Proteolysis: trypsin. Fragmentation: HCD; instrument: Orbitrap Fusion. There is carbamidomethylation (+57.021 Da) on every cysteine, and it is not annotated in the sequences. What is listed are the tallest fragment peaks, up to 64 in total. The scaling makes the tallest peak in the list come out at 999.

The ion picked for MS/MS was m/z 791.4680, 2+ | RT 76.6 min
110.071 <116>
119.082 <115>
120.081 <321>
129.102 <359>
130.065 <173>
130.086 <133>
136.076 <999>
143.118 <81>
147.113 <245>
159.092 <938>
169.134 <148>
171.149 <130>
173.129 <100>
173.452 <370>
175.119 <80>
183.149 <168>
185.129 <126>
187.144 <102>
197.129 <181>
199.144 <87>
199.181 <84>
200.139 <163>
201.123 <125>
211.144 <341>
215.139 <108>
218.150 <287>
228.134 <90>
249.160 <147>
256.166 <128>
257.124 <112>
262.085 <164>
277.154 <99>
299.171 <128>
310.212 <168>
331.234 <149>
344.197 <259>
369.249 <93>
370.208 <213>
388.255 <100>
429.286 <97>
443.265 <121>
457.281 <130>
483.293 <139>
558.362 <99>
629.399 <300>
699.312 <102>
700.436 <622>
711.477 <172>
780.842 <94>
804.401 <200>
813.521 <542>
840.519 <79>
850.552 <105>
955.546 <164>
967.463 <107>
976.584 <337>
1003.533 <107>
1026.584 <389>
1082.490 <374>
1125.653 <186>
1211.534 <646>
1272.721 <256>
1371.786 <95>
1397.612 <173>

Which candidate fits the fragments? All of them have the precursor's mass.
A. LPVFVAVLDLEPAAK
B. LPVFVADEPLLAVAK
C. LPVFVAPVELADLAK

Best fit: B
Tally of matched b and y ions: 10 for A, 13 for B and 11 for C.

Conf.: confident
Marked peaks: 120.081 (Imm-F), 129.102 (y1-H2O), 130.086 (y1-NH3), 147.113 (y1), 183.149 (a2), 200.139 (y2-H2O), 201.123 (y2-NH3), 211.144 (b2), 218.150 (y2), 310.212 (b3), 344.197 (PVF internal), 388.255 (y4), 429.286 (a4), 443.265 (PVFV internal), 457.281 (b4), 711.477 (y7), 840.519 (y8), 955.546 (y9), 1026.584 (y10), 1125.653 (y11), 1272.721 (y12), 1371.786 (y13)